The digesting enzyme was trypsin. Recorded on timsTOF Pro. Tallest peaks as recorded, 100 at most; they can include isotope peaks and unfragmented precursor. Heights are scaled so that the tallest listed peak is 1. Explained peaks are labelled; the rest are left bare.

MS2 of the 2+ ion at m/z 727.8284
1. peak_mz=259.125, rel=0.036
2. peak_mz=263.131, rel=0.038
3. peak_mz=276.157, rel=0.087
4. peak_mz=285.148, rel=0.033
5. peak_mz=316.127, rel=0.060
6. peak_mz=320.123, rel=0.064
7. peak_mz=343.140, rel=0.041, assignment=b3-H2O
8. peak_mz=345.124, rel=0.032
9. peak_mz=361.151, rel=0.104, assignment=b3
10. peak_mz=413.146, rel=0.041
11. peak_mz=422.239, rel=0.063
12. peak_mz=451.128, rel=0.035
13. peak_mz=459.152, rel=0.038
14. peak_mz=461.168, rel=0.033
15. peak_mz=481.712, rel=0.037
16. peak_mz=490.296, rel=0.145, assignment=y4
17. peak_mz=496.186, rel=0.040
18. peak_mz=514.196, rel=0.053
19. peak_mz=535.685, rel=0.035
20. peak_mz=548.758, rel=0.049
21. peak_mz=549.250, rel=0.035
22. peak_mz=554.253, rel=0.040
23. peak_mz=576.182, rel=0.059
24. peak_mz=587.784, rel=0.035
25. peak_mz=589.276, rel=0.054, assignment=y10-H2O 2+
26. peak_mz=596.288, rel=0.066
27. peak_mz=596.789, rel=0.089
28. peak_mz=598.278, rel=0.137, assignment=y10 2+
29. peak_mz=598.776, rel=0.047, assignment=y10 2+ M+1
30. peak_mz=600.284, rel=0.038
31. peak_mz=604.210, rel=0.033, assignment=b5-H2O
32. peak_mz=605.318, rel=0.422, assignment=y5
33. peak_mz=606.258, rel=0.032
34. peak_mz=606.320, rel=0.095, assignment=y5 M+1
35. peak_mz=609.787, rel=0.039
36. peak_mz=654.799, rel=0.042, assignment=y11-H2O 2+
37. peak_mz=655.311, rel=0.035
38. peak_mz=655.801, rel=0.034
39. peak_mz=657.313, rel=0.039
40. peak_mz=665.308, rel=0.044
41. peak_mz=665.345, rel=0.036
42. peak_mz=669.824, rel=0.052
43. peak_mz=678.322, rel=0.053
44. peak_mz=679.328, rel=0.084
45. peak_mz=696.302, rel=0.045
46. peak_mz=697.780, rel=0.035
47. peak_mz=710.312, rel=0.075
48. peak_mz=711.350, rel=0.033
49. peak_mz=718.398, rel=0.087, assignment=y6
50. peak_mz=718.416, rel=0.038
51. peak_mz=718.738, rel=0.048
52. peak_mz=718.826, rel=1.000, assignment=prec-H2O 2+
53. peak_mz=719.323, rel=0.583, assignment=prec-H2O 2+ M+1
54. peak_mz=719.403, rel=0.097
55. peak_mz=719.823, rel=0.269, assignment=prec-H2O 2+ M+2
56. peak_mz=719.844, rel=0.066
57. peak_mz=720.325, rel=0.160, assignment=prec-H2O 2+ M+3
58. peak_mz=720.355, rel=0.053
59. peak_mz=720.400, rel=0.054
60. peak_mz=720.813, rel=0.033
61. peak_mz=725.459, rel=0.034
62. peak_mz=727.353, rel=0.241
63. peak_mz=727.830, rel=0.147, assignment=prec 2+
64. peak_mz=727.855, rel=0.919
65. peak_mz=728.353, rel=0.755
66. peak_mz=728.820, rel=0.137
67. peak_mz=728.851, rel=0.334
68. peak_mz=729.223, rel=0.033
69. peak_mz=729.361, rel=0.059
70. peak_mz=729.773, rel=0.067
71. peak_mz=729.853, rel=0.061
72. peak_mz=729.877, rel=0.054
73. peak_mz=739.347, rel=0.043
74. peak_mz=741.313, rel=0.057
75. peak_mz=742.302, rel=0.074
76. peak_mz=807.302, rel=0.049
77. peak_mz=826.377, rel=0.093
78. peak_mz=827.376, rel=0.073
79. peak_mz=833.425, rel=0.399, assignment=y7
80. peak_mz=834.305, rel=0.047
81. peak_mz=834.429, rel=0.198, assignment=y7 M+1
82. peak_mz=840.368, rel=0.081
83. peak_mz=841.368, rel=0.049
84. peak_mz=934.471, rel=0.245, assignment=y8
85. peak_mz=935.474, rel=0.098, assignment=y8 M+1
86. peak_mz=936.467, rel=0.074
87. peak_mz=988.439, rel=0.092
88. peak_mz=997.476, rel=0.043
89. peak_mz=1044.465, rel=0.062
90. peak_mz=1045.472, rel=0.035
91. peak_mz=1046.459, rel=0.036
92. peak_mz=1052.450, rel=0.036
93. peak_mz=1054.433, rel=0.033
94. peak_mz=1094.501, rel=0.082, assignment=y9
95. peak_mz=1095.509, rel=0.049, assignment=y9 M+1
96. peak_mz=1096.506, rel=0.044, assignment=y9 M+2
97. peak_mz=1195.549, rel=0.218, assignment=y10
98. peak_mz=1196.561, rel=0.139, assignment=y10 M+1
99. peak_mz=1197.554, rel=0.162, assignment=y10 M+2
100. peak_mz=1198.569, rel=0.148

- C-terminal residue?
  Residue: arginine (R).

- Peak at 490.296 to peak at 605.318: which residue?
  The spacing comes out at 115.022. That corresponds to asparagine (N) with deamidation, residue mass 115.027.

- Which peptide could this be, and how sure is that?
  QMTC(+57.02)TDIN(+0.98)TLTR, probability 99%

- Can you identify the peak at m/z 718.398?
  The ion y6 gives the peak at m/z 718.398; it corresponds to the last 6 residues (INTLTR), charge 1+.